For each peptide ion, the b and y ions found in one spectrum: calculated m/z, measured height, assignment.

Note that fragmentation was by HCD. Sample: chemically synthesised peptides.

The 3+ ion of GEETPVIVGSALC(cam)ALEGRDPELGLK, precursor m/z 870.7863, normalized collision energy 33
893.46|100 [y17(2+)], 656.40|97 [y6], 1097.60|90 [y21(2+)], 187.07|89 [b2], 943.00|88 [y18(2+)]
999.54|66 [y19(2+)], 316.11|31 [b3], 430.30|27 [y4], 317.22|27 [y3], 1457.74|24 [y13]
984.55|24 [y9], 1049.07|23 [y20(2+)], 417.16|22 [b4], 864.95|18 [y16(2+)], 1113.59|17 [y10]
1785.92|16 [y17], 1297.71|14 [y12], 147.11|13 [y1], 1570.83|11 [y14], 1226.67|10 [y11]
1148.12|9 [y22(2+)], 260.20|9 [y2], 1641.86|8 [y15], 1884.98|8 [y18], 726.37|7 [b7]
785.92|7 [y14(2+)], 821.44|7 [y15(2+)], 729.37|6 [y13(2+)], 613.28|6 [b6], 1212.64|5 [y23(2+)]
771.42|5 [y7], 514.21|3 [b5], 1728.89|3 [y16], 825.44|3 [b8], 927.53|2 [y8]

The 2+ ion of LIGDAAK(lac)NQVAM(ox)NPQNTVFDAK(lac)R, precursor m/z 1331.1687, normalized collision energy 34
446.27|100 [y3], 708.37|40 [y5], 175.12|40 [y1], 561.30|26 [y4], 908.48|21 [y7]
807.44|19 [y6], 375.24|18 [y2], 1022.53|14 [y8], 399.22|8 [b4], 983.52|6 [b9]
470.26|6 [b5], 1082.58|5 [b10], 741.41|4 [b7], 541.30|3 [b6], 227.18|3 [b2]

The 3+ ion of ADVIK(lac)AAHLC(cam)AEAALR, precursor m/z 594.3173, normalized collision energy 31
286.14|100 [b3], 187.07|76 [b2], 175.12|63 [y1], 630.36|34 [y6], 430.28|28 [y4]
559.32|17 [y5], 288.20|9 [y2], 359.24|9 [y3], 1222.62|7 [b11], 611.82|6 [b11(2+)]
399.22|6 [b4], 670.38|3 [b6], 496.28|2 [b9(2+)], 315.68|2 [y6(2+)], 591.81|2 [y11(2+)]
520.77|1 [y9(2+)], 878.47|1 [b8], 803.92|1 [b15(2+)]

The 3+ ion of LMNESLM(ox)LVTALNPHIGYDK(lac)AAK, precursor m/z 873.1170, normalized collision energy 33
1171.61|100 [y10], 824.41|60 [y7], 937.50|38 [y8], 1285.65|35 [y11], 1570.82|34 [y14]
1074.56|30 [y9], 586.31|29 [y10(2+)], 785.91|27 [y14(2+)], 147.11|23 [y1], 1398.74|21 [y12]
835.45|21 [y15(2+)], 245.13|21 [b2], 359.17|21 [b3], 489.30|20 [y4], 537.78|17 [y9(2+)]
1469.77|15 [y13], 891.99|14 [y16(2+)], 218.15|13 [y2], 1669.89|12 [y15], 289.19|11 [y3]
1219.61|10 [b11], 965.51|9 [y17(2+)], 643.33|8 [y11(2+)], 699.87|8 [y12(2+)], 488.22|7 [b4]
735.39|6 [y13(2+)], 604.33|6 [y5], 1022.05|6 [y18(2+)], 1187.11|6 [y21(2+)], 767.39|6 [y6]
1782.97|6 [y16], 835.37|5 [b7], 1130.09|4 [y20(2+)], 384.20|3 [y6(2+)]

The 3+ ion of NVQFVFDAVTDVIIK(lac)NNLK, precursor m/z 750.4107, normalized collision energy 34
801.48|100 [y6], 914.57|87 [y7], 688.40|83 [y5], 342.18|56 [b3], 488.28|54 [y4]
214.12|40 [b2], 489.25|36 [b4], 1229.71|30 [y10], 588.31|28 [b5], 921.45|23 [b8]
1128.66|22 [y9], 401.25|18 [y6(2+)], 147.11|17 [y1], 374.24|17 [y3], 1013.64|13 [y8]
260.20|13 [y2], 850.41|9 [b7], 1020.51|7 [b9], 1514.84|7 [y13]

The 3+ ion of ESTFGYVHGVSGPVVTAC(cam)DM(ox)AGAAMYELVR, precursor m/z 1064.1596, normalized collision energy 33
1009.51|100 [y9], 1080.55|57 [y10], 881.45|56 [y7], 175.12|40 [y1], 810.42|31 [y6]
952.49|27 [y8], 679.38|26 [y5], 1417.67|24 [b14], 1077.50|24 [b10], 387.27|21 [y3]
1107.02|20 [y21(2+)], 1221.55|19 [b12], 1516.74|18 [b15], 516.31|18 [y4], 978.43|14 [b9]
921.41|13 [b8], 1227.59|13 [y11], 274.19|12 [y2], 1342.61|12 [y12], 1617.79|5 [b16]
217.08|4 [b2], 809.40|4 [b16(2+)], 614.30|4 [y11(2+)], 318.13|4 [b3], 659.81|3 [b13(2+)]

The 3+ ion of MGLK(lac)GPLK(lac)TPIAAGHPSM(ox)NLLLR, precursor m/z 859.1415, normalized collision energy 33
959.53|100 [y8], 1505.83|70 [y14], 1037.58|63 [y19(2+)], 753.42|55 [y14(2+)], 960.54|54 [y17(2+)]
189.07|43 [b2], 1009.07|42 [y18(2+)], 302.15|32 [b3], 803.94|31 [y15(2+)], 1153.61|30 [y10]
175.12|29 [y1], 502.27|24 [b4], 1295.69|21 [y12], 904.00|21 [y16(2+)], 648.35|20 [y12(2+)]
1224.65|19 [y11], 1606.87|18 [y15], 288.20|17 [y2], 1096.59|14 [y9], 559.29|10 [b5]
769.43|7 [b7], 480.27|7 [y8(2+)], 1070.59|5 [b9], 401.29|5 [y3], 862.48|5 [y7]
548.80|5 [y9(2+)], 612.83|5 [y11(2+)], 1144.61|5 [b21(2+)], 1137.64|4 [y20(2+)], 775.45|4 [y6]
1408.77|4 [y13], 969.54|4 [b8]

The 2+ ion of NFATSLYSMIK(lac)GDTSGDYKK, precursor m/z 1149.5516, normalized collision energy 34
970.45|100 [y9], 1664.78|92 [y14], 832.90|85 [y14(2+)], 1170.56|78 [y10], 262.12|74 [b2]
1501.72|73 [y13], 333.16|67 [b3], 634.32|59 [b6], 1283.65|57 [y11], 798.40|51 [y7]
147.11|44 [y1], 913.43|43 [y8], 1128.54|37 [b10]

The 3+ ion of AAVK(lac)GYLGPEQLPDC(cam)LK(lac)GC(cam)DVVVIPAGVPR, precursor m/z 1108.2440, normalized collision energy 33
596.35|100 [y6], 808.50|36 [y8], 907.57|36 [y9], 709.44|31 [y7], 272.17|15 [y2]
1006.64|14 [y10], 1299.69|13 [b12], 1121.67|12 [y11], 775.43|11 [b7], 662.35|10 [b6]
1338.72|9 [y13], 832.46|8 [b8], 175.12|6 [y1], 1186.61|5 [b11], 499.29|5 [b5]
499.30|5 [y5], 442.27|4 [b4], 1058.55|4 [b10], 242.15|3 [b3], 428.26|3 [y4]
298.68|1 [y6(2+)], 143.08|1 [b2]

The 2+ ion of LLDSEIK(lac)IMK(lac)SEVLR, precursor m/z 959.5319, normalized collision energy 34
1247.70|100 [y9], 1047.59|85 [y8], 934.50|84 [y7], 1360.79|45 [y10], 803.46|32 [y6]
603.35|31 [y5], 558.28|17 [b5], 1691.89|17 [y13], 175.12|16 [y1], 227.18|14 [b2]
342.20|13 [b3], 1576.86|12 [y12], 1489.83|12 [y11], 387.27|10 [y3], 288.20|9 [y2]
429.23|7 [b4], 516.31|7 [y4], 871.48|6 [b7], 671.36|6 [b6], 872.48|2 [b14(2+)]
984.56|2 [b8], 1804.97|1 [y14], 624.36|1 [y9(2+)], 1115.60|1 [b9]

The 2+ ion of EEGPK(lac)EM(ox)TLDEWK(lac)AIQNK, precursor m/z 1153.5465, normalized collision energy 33
573.34|100 [y5], 261.16|61 [y2], 389.21|49 [y3], 502.30|47 [y4], 1203.60|43 [y9]
959.53|40 [y7], 773.45|35 [y6], 147.11|25 [y1], 1088.57|21 [y8], 995.99|18 [y15(2+)]
1316.68|18 [y10], 1417.73|17 [y11], 1564.77|16 [y12]

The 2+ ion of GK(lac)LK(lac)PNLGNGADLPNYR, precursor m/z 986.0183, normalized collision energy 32
1400.69|100 [y13], 258.14|98 [b2], 371.23|55 [b3], 662.36|42 [y5], 549.28|40 [y4]
1076.51|28 [y10], 700.85|20 [y13(2+)], 571.34|18 [b4], 1019.49|11 [y9], 175.12|10 [y1]
1189.60|9 [y11], 905.45|9 [y8], 777.39|9 [y6], 1600.81|7 [y14], 800.91|7 [y14(2+)]
1303.64|6 [y12], 595.30|5 [y11(2+)], 1713.89|3 [y15], 895.52|3 [b7], 452.23|3 [y3]
848.43|2 [y7], 338.18|2 [y2], 782.44|2 [b6], 655.34|1 [b12(2+)], 510.25|1 [y9(2+)]
453.23|1 [y8(2+)], 652.32|1 [y12(2+)], 952.55|1 [b8], 817.43|1 [b15(2+)], 1422.76|1 [b13]
760.41|1 [b14(2+)]

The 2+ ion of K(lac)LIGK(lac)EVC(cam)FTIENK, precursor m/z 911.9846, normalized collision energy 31
314.21|100 [b2], 427.29|59 [b3], 261.16|38 [y2], 147.11|34 [y1], 503.28|33 [y4]
390.20|28 [y3], 604.33|26 [y5], 751.40|15 [y6], 484.31|12 [b4], 911.43|7 [y7]
813.47|3 [b6], 684.43|2 [b5], 1562.81|2 [b12], 698.84|1 [y11(2+)]